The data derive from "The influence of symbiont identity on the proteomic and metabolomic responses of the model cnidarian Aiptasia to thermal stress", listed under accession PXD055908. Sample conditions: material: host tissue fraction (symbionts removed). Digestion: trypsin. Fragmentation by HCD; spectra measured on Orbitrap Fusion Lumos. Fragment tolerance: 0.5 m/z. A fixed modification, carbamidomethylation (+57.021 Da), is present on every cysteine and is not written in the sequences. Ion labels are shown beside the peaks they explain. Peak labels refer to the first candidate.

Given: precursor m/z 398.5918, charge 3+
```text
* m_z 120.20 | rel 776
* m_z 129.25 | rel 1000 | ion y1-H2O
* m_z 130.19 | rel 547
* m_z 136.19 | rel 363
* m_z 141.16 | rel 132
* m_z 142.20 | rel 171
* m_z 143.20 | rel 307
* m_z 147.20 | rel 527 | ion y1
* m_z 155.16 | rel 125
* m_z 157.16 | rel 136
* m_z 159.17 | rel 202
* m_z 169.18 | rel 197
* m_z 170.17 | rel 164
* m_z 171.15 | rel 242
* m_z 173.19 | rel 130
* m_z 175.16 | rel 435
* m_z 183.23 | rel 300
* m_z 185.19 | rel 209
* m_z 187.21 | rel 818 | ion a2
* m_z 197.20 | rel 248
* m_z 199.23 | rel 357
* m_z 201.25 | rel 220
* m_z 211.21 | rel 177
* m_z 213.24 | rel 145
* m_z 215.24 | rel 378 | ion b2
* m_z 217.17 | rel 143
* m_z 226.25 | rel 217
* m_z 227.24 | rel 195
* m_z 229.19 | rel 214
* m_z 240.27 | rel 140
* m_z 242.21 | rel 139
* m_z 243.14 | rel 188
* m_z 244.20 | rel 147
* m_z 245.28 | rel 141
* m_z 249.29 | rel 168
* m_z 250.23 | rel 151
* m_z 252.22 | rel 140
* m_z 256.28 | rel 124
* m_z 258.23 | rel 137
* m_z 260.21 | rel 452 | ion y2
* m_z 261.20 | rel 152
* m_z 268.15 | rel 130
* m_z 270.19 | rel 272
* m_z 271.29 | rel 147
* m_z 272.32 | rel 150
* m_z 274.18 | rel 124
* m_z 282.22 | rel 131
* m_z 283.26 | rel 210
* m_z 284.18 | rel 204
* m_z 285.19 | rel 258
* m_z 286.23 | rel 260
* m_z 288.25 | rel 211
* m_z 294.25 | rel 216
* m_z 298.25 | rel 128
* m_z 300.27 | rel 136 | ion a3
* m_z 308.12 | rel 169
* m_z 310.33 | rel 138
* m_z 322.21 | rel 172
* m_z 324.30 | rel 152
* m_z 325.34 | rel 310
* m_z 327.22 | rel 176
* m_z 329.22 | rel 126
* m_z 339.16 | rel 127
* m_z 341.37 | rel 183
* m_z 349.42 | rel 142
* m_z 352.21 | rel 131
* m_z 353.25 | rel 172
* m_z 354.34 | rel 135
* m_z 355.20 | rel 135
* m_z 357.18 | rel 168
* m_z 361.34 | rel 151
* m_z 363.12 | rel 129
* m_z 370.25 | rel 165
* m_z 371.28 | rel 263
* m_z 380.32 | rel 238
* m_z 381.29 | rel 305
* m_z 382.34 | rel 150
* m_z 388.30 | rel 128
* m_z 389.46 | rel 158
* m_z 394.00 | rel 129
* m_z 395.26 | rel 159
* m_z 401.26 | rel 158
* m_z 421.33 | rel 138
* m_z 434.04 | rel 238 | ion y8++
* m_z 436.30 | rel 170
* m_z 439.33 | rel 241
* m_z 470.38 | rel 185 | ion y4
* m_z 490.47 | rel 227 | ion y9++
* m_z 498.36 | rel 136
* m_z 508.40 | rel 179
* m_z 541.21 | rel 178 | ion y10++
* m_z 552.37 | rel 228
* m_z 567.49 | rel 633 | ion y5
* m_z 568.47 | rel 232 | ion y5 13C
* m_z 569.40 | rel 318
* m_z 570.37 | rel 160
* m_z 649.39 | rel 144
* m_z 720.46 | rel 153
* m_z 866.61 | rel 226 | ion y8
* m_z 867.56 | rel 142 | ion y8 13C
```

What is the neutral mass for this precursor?
First m/z − 1.00728, then × 3: 1192.754 Da.

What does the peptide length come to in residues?
The peptide has 11 residues.

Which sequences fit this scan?
ITLGNKPPLIK
How sure: 0.99